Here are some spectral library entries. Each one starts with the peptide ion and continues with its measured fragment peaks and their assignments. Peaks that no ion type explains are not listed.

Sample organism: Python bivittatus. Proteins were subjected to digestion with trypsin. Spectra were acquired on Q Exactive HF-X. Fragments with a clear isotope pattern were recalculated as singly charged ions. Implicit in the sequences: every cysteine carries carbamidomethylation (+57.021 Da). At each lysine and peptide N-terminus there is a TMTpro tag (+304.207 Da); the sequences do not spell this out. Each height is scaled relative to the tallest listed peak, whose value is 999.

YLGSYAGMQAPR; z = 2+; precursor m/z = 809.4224
112.087 24 [R-NH3 immonium]
136.076 51 [Y immonium]
158.092 25 [y1-NH3]
175.119 56 [y1]
255.145 150 [y2-NH3]
272.172 83 [y2]
305.214 81 [tag ion]
326.182 39 [y3-NH3]
343.209 43 [y3]
440.283 89 [a1]
468.278 202 [b1]
581.362 69 [b2]
638.383 28 [b3]
659.329 39 [y6]
725.415 50 [b4]
730.366 44 [y7]
888.478 46 [b5]
893.430 40 [y8]
959.515 69 [b6]
980.461 43 [y9]
998.523 27 [b7-H2O]
1016.537 123 [b7]
1037.483 166 [y10]
1147.577 35 [b8]
1150.567 197 [y11]
1275.635 34 [b9]
1346.675 26 [b10]
1617.837 999 [p]
How sure: very high